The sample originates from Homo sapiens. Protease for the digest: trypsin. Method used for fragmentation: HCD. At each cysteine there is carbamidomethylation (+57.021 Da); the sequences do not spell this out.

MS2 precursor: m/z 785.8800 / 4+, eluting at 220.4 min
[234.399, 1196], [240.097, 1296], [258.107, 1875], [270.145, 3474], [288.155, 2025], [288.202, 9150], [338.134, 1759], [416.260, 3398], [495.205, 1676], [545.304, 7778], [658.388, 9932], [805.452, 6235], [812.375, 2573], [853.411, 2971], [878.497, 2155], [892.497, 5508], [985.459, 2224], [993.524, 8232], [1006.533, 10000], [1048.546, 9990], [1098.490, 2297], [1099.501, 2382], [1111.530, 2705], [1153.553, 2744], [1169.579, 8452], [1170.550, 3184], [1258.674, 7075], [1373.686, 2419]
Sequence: GNKPDFHLAMPTEQAEGFYNSFLEQLR with an M+1 precursor - 0.90
Modified residues: none; Elemental formula: C141H207N37O43S; Calculated mass: 3138.4869 Da; Explained intensity: 55%; Source protein: D-aminoacyl-tRNA deacylase 1 (DTD1, Q8TEA8); Residues: 88-114; Stretches of unproven order: G1-M10, P11-E16, G17-F18, L26-R27
Fragment matches: internal EQ-18 at 240.097, internal EQ at 258.107, y2 at 288.202, y3 at 416.260, y4 at 545.304, y5 at 658.388, y6 at 805.452, y7 at 892.497, y8 at 1006.533, b10 at 1111.530, y9 at 1169.579, y11 at 1373.686